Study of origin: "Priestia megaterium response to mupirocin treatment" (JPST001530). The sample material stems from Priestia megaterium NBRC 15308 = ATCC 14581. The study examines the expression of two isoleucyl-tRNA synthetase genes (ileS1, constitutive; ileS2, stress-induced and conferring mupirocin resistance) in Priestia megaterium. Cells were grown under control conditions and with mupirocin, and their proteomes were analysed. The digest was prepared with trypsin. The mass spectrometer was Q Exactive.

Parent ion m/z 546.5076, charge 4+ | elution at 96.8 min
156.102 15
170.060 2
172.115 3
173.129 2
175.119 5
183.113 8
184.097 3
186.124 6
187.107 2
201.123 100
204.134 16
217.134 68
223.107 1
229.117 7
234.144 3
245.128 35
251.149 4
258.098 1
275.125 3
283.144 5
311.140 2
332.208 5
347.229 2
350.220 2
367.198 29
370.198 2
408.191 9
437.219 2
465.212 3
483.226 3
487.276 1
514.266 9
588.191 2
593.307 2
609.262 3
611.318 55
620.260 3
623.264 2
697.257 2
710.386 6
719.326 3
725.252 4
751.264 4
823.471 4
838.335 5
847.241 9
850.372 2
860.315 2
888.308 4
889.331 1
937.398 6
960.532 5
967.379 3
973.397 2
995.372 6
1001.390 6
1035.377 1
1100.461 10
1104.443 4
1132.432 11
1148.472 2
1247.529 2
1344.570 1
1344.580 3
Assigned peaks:
y2+ +GK	204.134
y3+ +Y	367.198
y4+ +F	514.266
y5+ +P	611.318
y6+ +V	710.386
y7+ +L	823.471
y8+ +H	960.532
b2+ +DI	229.117
y2-H2O+	186.124
y2-NH3+	187.107
a2+	201.123
int(PF-CO)	217.134
int(PF)	245.128
int(HL)	251.149
int(HH)	275.125
int(FY-CO)	283.144
int(FY)	311.140
int(HLV)	350.220
int(PFY)	408.191
int(PFYG)	465.212
int(HHLV)	487.276
Sequence: DIPFYSMCEHHLVPFYGK, probability 0.90
Calculated monoisotopic mass: 2182.0016 Da | Cleavages seen: 8 of 17 | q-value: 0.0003 | From protein: GTP cyclohydrolase 1 (folE, A0A0B6AX44) | Protein positions: 71-88 | Organism: Priestia megaterium